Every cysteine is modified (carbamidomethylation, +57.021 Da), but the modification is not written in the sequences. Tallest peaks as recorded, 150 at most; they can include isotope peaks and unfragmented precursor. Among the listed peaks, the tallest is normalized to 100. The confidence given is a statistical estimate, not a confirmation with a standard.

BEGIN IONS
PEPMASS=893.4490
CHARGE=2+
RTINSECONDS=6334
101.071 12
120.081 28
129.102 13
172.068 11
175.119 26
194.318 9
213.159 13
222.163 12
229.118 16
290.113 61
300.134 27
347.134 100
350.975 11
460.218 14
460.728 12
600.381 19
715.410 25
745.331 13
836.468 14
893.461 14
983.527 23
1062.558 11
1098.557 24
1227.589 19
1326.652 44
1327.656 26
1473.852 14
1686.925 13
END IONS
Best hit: (fo)-FNGIVEDFNYGTLLR (confidence 0.85)
Modifications: formylation on the N-terminus | Theoretical neutral mass: 1784.8733 Da | Precursor error: +5.7 ppm | Cleavages seen: 8 of 14 | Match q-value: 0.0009 | Source protein: Protein PBDC1 (PBDC1, Q9BVG4) | Precursor neutral mass: 1784.883 Da
Annotation:
120.08 immonium F
175.12 y1
213.16 internal-IV
229.12 internal-VE
290.11 b2
347.13 b3
460.22 b4
836.47 y7
983.53 y8
1098.56 y9
1227.59 y10
1326.65 y11
1327.66 y11 M+1

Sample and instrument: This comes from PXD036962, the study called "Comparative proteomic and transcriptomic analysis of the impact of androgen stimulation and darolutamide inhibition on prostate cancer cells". The analysed material came from Homo sapiens. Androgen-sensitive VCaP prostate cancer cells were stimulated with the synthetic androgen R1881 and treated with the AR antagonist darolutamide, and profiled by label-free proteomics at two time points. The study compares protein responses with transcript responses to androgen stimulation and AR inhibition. Experimental condition: strain: VCaP; material: prostate cancer cell line. Cleavage enzyme: trypsin. How were the spectra acquired? On Q Exactive Plus, using HCD.